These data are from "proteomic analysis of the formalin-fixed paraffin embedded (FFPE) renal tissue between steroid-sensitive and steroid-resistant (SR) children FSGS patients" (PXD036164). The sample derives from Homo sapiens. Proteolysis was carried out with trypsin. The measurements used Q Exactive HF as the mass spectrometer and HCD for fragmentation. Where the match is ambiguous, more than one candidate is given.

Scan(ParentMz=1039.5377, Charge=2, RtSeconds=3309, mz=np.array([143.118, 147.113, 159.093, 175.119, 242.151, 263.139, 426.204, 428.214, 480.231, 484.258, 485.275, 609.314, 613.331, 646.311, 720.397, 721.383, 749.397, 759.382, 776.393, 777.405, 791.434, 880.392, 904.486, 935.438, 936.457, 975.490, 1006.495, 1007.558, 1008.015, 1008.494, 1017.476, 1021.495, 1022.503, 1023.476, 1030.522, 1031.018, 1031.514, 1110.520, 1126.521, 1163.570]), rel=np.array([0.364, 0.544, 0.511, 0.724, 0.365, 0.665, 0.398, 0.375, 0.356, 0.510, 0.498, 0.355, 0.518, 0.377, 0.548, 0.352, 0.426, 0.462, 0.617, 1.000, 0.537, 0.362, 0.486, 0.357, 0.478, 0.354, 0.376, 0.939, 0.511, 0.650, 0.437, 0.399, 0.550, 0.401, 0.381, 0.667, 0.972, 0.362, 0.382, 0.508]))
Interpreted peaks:
1031.51: p-NH3++ isotope
1031.02: p-NH3++
720.40: b6
147.11: y1
791.43: b7
1030.52: p-H2O++
480.23: y4
Candidate sequences:
  LLVEHQAISFM[+15.9949]LAEMAMK: possible, 55%
Measured neutral mass: 2077.061 Da